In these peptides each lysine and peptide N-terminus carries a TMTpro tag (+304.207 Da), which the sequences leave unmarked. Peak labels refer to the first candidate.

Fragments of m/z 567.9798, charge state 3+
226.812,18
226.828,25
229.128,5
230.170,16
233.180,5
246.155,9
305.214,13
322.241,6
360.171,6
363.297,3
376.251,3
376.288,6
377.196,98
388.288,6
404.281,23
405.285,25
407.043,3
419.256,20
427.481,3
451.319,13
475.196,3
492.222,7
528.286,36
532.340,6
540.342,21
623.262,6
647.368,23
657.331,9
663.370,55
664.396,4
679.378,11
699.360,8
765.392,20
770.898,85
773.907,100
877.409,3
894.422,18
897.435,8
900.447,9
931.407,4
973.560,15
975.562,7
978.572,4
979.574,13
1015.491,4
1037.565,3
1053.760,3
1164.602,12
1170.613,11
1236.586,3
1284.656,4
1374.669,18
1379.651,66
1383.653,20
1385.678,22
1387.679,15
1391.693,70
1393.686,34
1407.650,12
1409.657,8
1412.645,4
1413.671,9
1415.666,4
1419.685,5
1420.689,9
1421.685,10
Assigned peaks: {"y2+ +AR": 246.155, "y3+ +M": 377.196, "y4+ +D": 492.222, "y5+ +M": 623.262, "y6++ +K": 528.286, "b1+ +N": 419.256, "b2+ +I": 532.340, "b3+ +D": 647.368, "b4++ +K": 540.342, "b6++ +MD": 663.370, "y2-NH3+": 229.128, "y3-NH3+": 360.171, "y4-NH3+": 475.196, "int(DKM)": 679.378, "tag ion": 305.214}
Match: NIDKMDMAR [99%]
Chemical formula: C59[13C]14H126N16[15N]4O21S2
Precursor error: -1.4 ppm
Intensity explained: 28%
Cleavages seen: 7 of 8
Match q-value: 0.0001
From protein: Lipoprotein (Bd0050, Q6MRM5)
Protein positions: 69-77
Taxon: Bdellovibrio bacteriovorus

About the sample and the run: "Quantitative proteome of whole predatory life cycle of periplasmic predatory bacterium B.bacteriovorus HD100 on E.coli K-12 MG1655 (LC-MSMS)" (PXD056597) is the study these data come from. The sample originates from Bdellovibrio bacteriovorus HD100. Sample details: strain: HD100 and K-12 MG1655; material: cell pellet; genotype: wild type; medium: Ca/HEPES buffer. The protein sample was treated with trypsin for digestion. The mass spectrometer was Orbitrap Fusion Lumos.